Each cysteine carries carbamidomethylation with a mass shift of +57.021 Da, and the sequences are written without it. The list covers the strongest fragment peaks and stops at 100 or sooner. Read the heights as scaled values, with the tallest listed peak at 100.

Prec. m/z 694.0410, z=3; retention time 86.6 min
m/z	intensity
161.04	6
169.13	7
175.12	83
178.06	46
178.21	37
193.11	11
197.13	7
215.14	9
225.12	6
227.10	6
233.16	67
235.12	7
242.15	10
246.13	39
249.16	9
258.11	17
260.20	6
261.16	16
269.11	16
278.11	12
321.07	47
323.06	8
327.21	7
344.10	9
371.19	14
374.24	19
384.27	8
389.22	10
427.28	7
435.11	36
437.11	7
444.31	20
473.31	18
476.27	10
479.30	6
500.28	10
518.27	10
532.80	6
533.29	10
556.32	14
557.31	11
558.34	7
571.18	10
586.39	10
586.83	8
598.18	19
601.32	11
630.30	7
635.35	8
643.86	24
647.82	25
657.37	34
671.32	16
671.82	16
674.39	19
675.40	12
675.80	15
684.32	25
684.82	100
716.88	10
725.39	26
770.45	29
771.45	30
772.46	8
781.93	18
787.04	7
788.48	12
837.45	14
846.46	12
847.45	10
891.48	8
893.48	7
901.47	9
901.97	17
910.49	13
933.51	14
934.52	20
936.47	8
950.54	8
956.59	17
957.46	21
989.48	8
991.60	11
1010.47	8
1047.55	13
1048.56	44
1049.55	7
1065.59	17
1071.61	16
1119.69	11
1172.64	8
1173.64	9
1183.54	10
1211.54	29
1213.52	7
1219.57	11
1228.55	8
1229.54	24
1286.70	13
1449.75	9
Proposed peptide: FLQEIYNTN[+0.9840]NQKIVNLK
Reliability: strong, 95%
Modifications: deamidation on N9 | Error: +0.5 ppm | Backbone bonds with an ion: 12 of 16 | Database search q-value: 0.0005 | Residues whose order the peaks leave open: F1-L2, N10-K12, L16-K17
Explained peaks: 260.20 [y2], 374.24 [y3], 473.31 [y4], 586.39 [y5], 956.59 [y8], 1071.61 [y9], 1172.64 [y10], 586.83 [y10²⁺], 1286.70 [y11], 643.86 [y11²⁺], 1449.75 [y12], 725.39 [y12²⁺], 781.93 [y13²⁺], 846.46 [y14²⁺], 910.49 [y15²⁺], 261.16 [b2], 389.22 [b3], 635.35 [y11-NH3²⁺], 716.88 [y12-NH3²⁺], 837.45 [y14-H2O²⁺], 901.47 [y15-H2O²⁺], 901.97 [b15-H2O²⁺], 233.16 [a2], 371.19 [LQE internal], 1173.64 [y10+i]

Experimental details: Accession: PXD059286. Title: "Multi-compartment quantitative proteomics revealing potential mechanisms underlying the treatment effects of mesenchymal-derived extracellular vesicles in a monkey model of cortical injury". Material from Macaca mulatta was analysed. The sample: material: depleted plasma; health: cortical injury of primary motor cortex; time: 14 days after injury (before second infusion). Proteins were subjected to digestion with trypsin. These are HCD spectra acquired on Orbitrap Fusion Lumos.